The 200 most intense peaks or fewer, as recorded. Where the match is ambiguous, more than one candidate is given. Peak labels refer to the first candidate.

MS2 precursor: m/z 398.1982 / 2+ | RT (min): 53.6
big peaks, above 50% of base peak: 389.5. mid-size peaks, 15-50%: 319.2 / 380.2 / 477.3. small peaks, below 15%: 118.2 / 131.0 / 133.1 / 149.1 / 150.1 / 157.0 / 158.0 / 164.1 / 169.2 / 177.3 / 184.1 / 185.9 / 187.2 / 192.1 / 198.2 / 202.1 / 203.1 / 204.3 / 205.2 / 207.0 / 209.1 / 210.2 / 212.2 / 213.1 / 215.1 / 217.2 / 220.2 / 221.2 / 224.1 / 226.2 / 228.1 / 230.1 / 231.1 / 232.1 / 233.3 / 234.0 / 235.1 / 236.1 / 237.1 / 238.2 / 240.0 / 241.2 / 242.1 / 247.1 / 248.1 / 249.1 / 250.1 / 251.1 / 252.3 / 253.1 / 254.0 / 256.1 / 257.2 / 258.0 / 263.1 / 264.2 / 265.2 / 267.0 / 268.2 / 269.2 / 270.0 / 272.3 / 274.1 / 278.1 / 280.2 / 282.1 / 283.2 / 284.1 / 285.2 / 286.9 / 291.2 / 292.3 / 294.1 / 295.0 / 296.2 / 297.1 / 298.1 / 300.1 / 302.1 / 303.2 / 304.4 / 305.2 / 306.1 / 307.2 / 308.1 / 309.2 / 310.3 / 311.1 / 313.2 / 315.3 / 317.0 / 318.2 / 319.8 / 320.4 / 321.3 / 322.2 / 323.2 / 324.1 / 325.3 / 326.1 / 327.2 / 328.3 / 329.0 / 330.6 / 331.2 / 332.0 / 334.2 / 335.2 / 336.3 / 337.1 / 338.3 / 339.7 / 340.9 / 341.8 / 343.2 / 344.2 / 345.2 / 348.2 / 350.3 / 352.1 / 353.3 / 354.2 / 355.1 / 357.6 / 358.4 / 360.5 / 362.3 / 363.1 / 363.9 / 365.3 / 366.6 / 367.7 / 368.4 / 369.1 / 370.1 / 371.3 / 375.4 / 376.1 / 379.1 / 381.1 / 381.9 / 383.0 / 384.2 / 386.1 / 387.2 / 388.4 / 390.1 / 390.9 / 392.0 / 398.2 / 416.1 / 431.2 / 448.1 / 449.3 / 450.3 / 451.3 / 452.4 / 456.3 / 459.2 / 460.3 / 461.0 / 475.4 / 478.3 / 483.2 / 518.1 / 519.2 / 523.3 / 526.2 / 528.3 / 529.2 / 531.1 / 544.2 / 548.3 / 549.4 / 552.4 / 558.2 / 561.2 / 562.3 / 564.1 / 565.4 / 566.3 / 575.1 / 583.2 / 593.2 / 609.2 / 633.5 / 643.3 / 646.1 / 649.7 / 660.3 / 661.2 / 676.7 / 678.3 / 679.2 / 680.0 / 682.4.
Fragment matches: {"118.2": "y1 +V", "232.1": "y2 +N", "319.2": "y3 +S", "448.1": "y4 +E", "561.2": "y5 +I", "235.1": "b2 +SF", "348.2": "b3 +I", "477.3": "b4 +E", "678.3": "b6 +SN", "302.1": "y3-NH3", "660.3": "b6-H2O", "207.0": "a2", "389.5": "parent-H2O++", "449.3": "y4 13C", "478.3": "b4 13C", "562.3": "y5 13C", "661.2": "b6-H2O 13C", "679.2": "b6 13C"}
Sequence: SFIESNV
Estimated confidence: good
Error: +1.0 ppm | Share of listed intensity explained: 46% | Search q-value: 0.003 | Protein match: Protein TANC1 (TANC1, Q9C0D5) | Taxon: Homo sapiens | Observed mass: 794.382 Da | Residues whose order the peaks leave open: S1-F2

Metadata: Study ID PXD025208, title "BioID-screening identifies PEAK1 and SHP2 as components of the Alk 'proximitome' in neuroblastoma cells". The origin of the sample is Homo sapiens. The peptides come from proteins digested with trypsin. Spectra from Orbitrap Fusion Lumos, fragmentation method CID. MS2 resolution: low (0.5 m/z tolerance).